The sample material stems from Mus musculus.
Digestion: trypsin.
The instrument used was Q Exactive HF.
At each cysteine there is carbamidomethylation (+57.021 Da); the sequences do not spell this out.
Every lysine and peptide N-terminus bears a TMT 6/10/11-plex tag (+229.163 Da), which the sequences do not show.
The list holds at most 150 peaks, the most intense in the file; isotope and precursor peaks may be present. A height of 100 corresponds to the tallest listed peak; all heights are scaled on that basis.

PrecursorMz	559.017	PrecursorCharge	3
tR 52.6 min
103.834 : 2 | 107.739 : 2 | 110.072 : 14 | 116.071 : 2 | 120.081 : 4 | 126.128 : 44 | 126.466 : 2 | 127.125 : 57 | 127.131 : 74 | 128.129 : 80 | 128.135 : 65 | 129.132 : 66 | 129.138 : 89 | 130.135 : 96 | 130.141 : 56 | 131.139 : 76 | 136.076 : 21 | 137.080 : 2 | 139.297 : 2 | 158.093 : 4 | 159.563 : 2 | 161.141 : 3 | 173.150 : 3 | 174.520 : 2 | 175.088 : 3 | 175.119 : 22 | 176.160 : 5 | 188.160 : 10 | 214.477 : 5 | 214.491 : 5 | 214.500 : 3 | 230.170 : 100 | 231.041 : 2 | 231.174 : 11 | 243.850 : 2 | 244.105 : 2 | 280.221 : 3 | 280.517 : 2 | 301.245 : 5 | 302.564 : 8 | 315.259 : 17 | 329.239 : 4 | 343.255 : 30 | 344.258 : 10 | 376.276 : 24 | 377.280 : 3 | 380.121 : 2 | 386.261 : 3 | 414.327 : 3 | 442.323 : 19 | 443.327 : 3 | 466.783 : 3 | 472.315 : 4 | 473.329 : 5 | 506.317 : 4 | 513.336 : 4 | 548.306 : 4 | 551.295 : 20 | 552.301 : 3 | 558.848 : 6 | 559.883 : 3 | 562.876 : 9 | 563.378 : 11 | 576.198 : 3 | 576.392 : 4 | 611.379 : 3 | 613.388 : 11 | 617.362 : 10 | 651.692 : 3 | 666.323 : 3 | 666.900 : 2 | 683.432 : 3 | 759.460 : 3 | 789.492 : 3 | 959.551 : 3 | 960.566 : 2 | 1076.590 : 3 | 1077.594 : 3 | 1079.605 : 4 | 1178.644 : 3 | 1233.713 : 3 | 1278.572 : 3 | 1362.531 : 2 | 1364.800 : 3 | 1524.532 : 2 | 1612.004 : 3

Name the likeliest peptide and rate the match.
1. LVPLKDVNYR - 0.98

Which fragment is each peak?
- tag ion, 230.170
- tag reporter, 130.135
- tag reporter, 129.138
- tag reporter, 128.129
- tag reporter, 131.139
- tag reporter, 127.131
- tag reporter, 129.132
- tag reporter, 128.135
- tag reporter, 127.125
- tag reporter, 130.141
- tag reporter, 126.128
- b1, 343.255
- y1, 175.119
- imm Y, 136.076
- y4, 551.295
- b2, 442.323
- a1, 315.259
- b6^2 M+1, 563.378
- tag ion M+1, 231.174
- b1 M+1, 344.258
- y8^2, 617.362
- b6^2, 562.876
- y1-17, 158.093
- y5, 666.323
- b2 M+1, 443.327
- int. PLKD, 683.432
- a2, 414.327
- y8, 1233.713
- y4 M+1, 552.301
- y9^2, 666.900
- imm Y M+1, 137.080